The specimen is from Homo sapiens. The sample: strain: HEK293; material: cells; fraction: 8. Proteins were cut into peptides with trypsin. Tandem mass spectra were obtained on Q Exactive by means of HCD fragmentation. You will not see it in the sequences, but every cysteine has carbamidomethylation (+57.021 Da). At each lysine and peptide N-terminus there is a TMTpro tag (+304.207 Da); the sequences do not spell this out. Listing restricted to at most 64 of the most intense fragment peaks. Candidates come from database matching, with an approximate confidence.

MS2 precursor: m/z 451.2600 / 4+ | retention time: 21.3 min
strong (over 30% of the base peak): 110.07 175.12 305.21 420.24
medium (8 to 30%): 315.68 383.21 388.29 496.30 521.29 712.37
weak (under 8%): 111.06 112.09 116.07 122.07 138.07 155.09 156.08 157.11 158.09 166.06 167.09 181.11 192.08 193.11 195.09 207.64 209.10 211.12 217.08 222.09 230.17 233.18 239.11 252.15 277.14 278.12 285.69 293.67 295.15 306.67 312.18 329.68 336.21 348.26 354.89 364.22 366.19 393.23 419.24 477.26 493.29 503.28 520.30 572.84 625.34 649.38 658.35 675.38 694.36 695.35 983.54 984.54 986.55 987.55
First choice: DTHKSEIAHR
Confidence: 0.99
Precursor mass error: +1.0 ppm | Cleavages seen: 9 of 9 | From protein: Albumin (ALB, P02769) | Residues: 25-34 | Observed mass: 1801.011 Da | Order not fixed by the main ion series: none
Identified fragments: [(110.07, "immonium H"), (112.09, "immonium R-NH3"), (157.11, "y1-H2O"), (158.09, "y1-NH3"), (175.12, "y1"), (181.11, "int(AH-CO)"), (209.10, "int(AH)"), (211.12, "int(TH-CO)"), (217.08, "int(SE)"), (239.11, "int(TH)"), (295.15, "y2-NH3"), (305.21, "tag ion"), (312.18, "y2"), (329.68, "b3 2+"), (364.22, "b4 3+"), (366.19, "y3-NH3"), (383.21, "y3"), (393.23, "b5 3+"), (420.24, "b1"), (493.29, "a2"), (496.30, "y4"), (503.28, "b2-H2O"), (521.29, "b2"), (572.84, "y7 2+"), (625.34, "y5"), (649.38, "int(KSE)"), (658.35, "b3"), (694.36, "y6-H2O"), (695.35, "y6-NH3"), (712.37, "y6")]